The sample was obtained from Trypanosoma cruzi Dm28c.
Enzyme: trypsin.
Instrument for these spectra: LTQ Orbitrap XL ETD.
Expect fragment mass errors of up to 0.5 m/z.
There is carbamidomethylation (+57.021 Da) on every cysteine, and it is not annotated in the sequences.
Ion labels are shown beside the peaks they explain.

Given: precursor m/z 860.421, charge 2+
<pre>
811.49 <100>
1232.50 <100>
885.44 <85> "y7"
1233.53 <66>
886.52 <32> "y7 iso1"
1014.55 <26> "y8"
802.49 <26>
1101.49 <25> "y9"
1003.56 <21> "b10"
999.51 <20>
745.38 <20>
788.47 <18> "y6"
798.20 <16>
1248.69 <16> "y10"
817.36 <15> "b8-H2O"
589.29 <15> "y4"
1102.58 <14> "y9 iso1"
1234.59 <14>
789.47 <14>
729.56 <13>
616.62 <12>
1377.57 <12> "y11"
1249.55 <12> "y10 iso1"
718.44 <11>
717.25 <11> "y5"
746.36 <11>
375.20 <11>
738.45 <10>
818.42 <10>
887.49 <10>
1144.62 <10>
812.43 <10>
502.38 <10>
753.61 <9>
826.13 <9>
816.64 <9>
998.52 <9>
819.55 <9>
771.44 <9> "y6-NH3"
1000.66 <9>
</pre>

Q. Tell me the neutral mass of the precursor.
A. Neutral mass: 1718.827 Da; formula: (m/z − 1.00728) × 2.

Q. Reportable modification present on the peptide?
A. No modifications to list.

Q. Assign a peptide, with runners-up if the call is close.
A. TAAVEFSEPAQWVER (99%)

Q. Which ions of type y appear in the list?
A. y4, y5, y6, y7, y8, y9, y10 and y11.

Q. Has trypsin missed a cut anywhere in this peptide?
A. Missed cleavages: none.

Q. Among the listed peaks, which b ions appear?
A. b10.

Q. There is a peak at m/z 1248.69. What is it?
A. m/z 1248.69 = y10; the last 10 residues (FSEPAQWVER), charge 1+.